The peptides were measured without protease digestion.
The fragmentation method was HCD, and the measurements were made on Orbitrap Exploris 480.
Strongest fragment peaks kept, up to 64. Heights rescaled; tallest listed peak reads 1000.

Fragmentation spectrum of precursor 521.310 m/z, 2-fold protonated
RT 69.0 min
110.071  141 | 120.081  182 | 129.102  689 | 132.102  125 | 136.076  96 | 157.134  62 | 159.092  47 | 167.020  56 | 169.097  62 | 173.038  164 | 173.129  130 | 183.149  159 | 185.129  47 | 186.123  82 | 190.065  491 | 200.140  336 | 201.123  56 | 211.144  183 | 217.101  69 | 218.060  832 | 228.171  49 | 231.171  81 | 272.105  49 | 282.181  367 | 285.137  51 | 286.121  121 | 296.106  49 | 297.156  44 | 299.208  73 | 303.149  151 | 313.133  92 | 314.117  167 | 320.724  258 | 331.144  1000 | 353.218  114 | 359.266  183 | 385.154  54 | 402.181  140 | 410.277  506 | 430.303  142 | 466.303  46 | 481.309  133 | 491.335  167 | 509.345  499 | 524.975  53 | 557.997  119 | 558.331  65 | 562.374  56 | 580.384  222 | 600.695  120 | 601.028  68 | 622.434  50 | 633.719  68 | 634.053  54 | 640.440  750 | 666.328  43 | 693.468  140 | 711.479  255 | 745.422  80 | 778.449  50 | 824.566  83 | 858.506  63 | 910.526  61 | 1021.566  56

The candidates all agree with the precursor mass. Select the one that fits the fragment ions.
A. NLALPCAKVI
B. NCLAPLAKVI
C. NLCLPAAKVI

NCLAPLAKVI, option B. Counting the matched b and y ions gives 5 for A, 12 for B and 7 for C.

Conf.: firm, 99%
Fragment assignments: y1 = 132.102; y2 = 231.171; y3 = 359.266; y4 = 430.303; y6 = 640.440; y6^2 = 320.724; y7 = 711.479; y8 = 824.566; b2 = 218.060; b3 = 331.144; b4 = 402.181; b9 = 910.526; b3-18 = 313.133; b3-17 = 314.117; b4-17 = 385.154; b7-17 = 666.328; a2 = 190.065; a3 = 303.149; int. LA-28 = 157.134; int. AP = 169.097; int. PL-28 = 183.149; int. LA = 185.129; int. AK = 200.140; int. PL = 211.144; int. CL = 217.101; int. KV = 228.171; int. LAP = 282.181; int. AKV = 299.208; int. APLA = 353.218; int. PLAK = 410.277; int. PLAKV = 509.345